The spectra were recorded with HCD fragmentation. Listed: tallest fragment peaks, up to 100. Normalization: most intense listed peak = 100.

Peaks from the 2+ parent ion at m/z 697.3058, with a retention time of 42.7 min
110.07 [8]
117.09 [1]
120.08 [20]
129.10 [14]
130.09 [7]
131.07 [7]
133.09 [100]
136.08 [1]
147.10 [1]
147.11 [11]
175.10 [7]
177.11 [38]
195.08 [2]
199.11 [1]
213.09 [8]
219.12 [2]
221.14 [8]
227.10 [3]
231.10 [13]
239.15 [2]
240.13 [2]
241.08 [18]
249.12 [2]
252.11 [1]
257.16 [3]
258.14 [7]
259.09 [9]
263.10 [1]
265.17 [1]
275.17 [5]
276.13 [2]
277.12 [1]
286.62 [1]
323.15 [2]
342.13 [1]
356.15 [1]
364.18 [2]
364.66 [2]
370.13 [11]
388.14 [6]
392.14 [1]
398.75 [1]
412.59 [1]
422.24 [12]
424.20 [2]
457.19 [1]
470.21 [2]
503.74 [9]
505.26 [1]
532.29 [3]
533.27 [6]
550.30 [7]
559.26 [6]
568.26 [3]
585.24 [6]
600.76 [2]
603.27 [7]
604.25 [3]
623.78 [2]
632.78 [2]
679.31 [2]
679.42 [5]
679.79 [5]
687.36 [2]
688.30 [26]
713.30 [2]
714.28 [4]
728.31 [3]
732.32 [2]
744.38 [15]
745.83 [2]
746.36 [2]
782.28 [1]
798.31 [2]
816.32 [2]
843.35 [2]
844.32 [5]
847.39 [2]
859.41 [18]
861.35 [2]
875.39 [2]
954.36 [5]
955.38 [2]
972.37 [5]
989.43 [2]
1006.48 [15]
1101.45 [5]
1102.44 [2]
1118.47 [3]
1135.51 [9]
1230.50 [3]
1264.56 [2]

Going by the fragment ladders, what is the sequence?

The neutral mass calculated from the precursor m/z 697.3058 and charge 2+ is 1392.597 Da.

For the y series, read from the C-terminus and start from water plus a proton (19.018):
y1 147.11: +128.09 = K
y2 275.17: +128.06 = Q
y3 422.24: +147.07 = F
y4 550.30: +128.06 = Q
y5 687.36: +137.06 = H
y6 744.38: +57.02 = G
y7 859.41: +115.03 = D
y8 1006.48: +147.07 = F
y9 1135.51: +129.03 = E
y10 1264.56: +129.05 = E
Subtract the last y ion from the whole peptide (MH+): 129.04 = E

b ions in order from the N-terminus, measured from a proton (1.007):
b2 259.09: +258.08 = possibly E + E
b3 388.14: +129.05 = E
b 844.32: +456.18 = a gap that this step does not resolve
b 972.37: +128.05 = Q
The whole peptide (MH+ - H2O) lies 403.22 above the last b ion, matching a gap that this step does not resolve

With a calculated mass of 1392.595 Da, EEEFDGHQFQK is the matched peptide.

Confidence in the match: near certain
Ion assignments: imm H 110.07 | imm F 120.08 | y1-18 129.10 | y1-17 130.09 | y1 147.11 | a2 231.10 | b2-18 241.08 | EF-28 internal 249.12 | y2-18 257.16 | y2-17 258.14 | b2 259.09 | FD internal 263.10 | y2 275.17 | QF internal 276.13 | EF internal 277.12 | GHQ internal 323.15 | y6-17(2+) 364.18 | b3-18 370.13 | b3 388.14 | EFD internal 392.14 | y3 422.24 | GHQF internal 470.21 | y8(2+) 503.74 | y4-18 532.29 | y4-17 533.27 | y4 550.30 | y9-18(2+) 559.26 | y9(2+) 568.26 | y10-18(2+) 623.78 | y10(2+) 632.78 | y5 687.36 | parent-18(2+) 688.30 | y6 744.38 | a7 816.32 | b7 844.32 | y7 859.41 | b8-18 954.36 | b8 972.37 | y8 1006.48 | y9 1135.51 | y10 1264.56